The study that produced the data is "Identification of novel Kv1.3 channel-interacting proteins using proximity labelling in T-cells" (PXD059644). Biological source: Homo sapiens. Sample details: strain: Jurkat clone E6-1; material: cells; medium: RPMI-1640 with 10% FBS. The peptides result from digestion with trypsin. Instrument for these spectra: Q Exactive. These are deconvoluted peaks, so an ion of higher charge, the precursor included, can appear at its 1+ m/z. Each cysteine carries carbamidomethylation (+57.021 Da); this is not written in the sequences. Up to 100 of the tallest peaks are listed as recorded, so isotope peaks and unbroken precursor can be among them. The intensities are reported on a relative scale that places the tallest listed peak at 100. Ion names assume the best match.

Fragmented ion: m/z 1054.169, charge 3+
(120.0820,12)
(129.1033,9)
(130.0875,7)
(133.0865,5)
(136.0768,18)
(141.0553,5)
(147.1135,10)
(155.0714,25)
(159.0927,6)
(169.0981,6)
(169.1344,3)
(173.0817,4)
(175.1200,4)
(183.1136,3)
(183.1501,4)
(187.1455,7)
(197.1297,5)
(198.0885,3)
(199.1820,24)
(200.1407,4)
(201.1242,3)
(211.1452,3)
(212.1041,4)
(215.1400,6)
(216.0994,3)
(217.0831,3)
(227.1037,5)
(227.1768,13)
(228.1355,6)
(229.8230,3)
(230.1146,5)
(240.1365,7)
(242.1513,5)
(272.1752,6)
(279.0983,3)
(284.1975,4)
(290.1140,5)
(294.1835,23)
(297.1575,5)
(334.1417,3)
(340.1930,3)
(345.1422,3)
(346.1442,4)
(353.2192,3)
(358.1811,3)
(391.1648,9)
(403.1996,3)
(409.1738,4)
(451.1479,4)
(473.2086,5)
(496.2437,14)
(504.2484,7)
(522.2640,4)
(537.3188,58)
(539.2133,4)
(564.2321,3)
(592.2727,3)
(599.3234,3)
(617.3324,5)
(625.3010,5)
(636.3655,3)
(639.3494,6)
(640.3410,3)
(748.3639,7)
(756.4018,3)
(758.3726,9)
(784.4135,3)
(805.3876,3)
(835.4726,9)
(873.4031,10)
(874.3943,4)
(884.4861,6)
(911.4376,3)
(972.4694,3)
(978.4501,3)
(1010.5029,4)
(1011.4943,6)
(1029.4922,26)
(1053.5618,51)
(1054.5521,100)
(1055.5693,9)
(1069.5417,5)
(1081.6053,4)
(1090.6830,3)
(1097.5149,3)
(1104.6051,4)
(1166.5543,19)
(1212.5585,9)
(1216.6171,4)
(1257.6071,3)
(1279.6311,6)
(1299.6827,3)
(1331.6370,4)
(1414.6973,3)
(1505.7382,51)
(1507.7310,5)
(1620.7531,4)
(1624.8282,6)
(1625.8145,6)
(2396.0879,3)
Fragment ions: y1 at 147.1135 | y2 at 294.1835 | y4 at 496.2437 | y6 at 758.3726 | y7 at 873.4031 | y8 at 972.4694 | y9 at 1029.4922 | y10 at 1166.5543 | y11 at 1279.6311 | y13 at 1505.7382 | y14 at 1620.7531 | y17++ at 978.4501 | b2 at 227.1768 | b3 at 284.1975 | b27++ at 1507.7310 | y1-H2O at 129.1033 | y1-NH3 at 130.0875 | y9-H2O at 1011.4943 | y21-NH3 at 2396.0879 | b4-H2O at 353.2192 | b6-H2O at 617.3324 | a2 at 199.1820 | int QSE at 345.1422 | int GSYT at 409.1738 | int GDYD at 451.1479 | F immonium at 120.0820 | Y immonium at 136.0768
Best match: LLGSYTIQSELGDYDPELHGVDYVSDFK 0.99
Modified residues: none | Monoisotopic mass: 3159.4924 Da | Bonds covered: 14 of 27 | From protein: Protein 4.1 (EPB41, P11171) | Location: 327-354 | Organism: Homo sapiens | Observed mass: 3159.485 Da | Specificity: one end was not made by the enzyme